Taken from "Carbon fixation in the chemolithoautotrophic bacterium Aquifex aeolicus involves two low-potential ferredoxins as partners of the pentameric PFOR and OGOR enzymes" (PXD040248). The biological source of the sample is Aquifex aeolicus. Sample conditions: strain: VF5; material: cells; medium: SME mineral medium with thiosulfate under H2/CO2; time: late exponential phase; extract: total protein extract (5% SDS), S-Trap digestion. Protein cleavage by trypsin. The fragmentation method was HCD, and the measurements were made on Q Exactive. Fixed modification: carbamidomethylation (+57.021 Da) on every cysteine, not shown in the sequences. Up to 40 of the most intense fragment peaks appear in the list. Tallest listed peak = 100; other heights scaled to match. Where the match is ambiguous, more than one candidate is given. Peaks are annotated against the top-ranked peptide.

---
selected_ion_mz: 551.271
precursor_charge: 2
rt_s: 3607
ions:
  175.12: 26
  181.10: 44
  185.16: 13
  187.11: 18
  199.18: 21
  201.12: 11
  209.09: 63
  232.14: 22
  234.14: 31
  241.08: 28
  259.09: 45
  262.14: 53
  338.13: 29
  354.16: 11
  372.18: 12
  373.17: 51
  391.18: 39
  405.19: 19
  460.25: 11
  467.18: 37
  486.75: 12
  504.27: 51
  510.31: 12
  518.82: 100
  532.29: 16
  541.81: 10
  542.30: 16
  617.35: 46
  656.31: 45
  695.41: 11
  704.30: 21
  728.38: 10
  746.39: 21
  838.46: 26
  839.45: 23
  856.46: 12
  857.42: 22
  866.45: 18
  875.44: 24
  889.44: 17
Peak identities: 262.14: y2 +DK, 391.18: y3 +E, 504.27: y4 +I, 617.35: y5 +L, 746.39: y6 +E, 875.44: y7 +E, 486.75: y8²⁺ +P, 373.17: y3-H2O, 728.38: y6-H2O, 857.42: y7-H2O, 209.09: b2-H2O, 338.13: b3-H2O, 467.18: b4-H2O, 241.08: internal-EE-H2O, 259.09: internal-EE, 354.16: internal-EEL-H2O, 372.18: internal-EEL
Best hit: EPEELIEDK
Confidence: 99%
Other candidates: none close
Modified residues: none
Molecular formula: C47H76N10O20
Theoretical neutral mass: 1100.5237 Da
Share of listed intensity explained: 51%
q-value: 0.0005
Protein match: Uncharacterized protein aq_1545 (aq_1545, O67499)
Neutral mass: 1100.527 Da
Peptide ends: one end was not made by the enzyme
Residues the ladder does not order: D8-K9